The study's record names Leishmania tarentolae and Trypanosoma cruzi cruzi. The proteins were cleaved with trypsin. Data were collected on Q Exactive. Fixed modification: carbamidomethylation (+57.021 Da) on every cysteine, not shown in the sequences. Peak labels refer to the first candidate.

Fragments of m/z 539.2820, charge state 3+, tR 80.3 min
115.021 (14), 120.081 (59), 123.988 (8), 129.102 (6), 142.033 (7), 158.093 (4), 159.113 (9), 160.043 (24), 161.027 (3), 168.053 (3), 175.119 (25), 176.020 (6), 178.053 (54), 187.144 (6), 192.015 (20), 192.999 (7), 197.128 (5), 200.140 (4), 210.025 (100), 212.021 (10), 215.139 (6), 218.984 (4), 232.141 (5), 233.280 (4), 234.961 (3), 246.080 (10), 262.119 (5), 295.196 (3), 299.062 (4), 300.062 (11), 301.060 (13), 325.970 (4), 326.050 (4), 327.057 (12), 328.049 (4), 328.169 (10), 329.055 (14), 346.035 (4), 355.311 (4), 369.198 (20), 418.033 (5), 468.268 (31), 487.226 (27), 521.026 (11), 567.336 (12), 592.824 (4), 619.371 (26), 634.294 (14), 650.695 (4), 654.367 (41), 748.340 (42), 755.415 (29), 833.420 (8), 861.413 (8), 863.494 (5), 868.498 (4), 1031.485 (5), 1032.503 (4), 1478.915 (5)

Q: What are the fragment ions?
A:
175.12 → y1+
369.20 → y3+
468.27 → y4+
567.34 → y5+
654.37 → y6+
755.42 → y7+
868.50 → y8+
487.23 → b5+
634.29 → b6+
748.34 → b7+
861.41 → b8+
158.09 → y1-NH3+
1031.49 → b10-H2O+
833.42 → a8+
120.08 → imm(F)

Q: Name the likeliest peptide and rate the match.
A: RGSGEFNLTSVVGHR
Estimated confidence: 99%
Alternative assignments: none found

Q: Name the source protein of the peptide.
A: Uncharacterized protein (LtaPh_1612200, A0A640KCQ4, Leishmania tarentolae), residues 1711 to 1725.

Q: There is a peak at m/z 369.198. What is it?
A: The ion at m/z 369.198 is y3+, corresponding to the last 3 residues (GHR), charge 1+.